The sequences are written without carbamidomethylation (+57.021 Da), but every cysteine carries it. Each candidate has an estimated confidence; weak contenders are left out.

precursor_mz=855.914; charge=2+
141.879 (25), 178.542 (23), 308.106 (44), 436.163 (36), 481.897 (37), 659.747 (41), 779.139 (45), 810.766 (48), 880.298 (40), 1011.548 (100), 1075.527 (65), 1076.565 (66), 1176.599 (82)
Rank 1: FCQVTPQQM(+15.99)DLVTK (prob. 90%)
Mods: oxidation on M9; Calculated mass: 1709.8117 Da; Explained intensity: 50%; Bonds covered: 4 of 13; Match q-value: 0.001; Protein: Uncharacterized protein (GSPATT00037787001, A0CEY1); Measured neutral mass: 1709.813 Da
Labelled peaks: y9-CH4SO (1011.548); y10 (1176.599); y9 (1075.527); b2 (308.106); b3 (436.163)

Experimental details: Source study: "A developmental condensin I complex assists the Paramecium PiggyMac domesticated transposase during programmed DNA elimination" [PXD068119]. The specimen is from Paramecium tetraurelia. Digested with trypsin. The data come from timsTOF Pro 2.